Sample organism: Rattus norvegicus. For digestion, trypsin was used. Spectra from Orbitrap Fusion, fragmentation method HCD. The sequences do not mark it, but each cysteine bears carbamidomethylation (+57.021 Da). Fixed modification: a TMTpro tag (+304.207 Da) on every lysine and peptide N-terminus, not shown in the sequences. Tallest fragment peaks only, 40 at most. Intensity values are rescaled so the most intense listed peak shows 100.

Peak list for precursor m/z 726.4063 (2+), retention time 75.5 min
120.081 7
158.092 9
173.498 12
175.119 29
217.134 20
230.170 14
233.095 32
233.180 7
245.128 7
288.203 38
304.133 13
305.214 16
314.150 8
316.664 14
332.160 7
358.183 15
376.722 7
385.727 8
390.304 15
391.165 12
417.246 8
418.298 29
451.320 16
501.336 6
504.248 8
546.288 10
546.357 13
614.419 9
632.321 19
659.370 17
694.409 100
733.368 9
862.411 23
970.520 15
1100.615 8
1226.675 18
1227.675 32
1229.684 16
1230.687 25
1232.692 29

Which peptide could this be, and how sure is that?
1. LM[+15.9949]LVEEELR: 99%

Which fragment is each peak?
y1+ at 175.119; y2+ at 288.203; y3+ at 417.246; y4+ at 546.288; b1+ at 418.298; y1-NH3+ at 158.092; y8-CH4SO+ at 970.520; b2-CH4SO+ at 501.336; b3-CH4SO+ at 614.419; b7-CH4SO+ at 1100.615; a1+ at 390.304; p-CH4SO++ at 694.409; cleaved tag at 305.214

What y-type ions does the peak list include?
y1, y2, y3 and y4.

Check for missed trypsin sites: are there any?
No site was missed.

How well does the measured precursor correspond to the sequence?
Expected m/z 726.4086; deviation -3.1 ppm.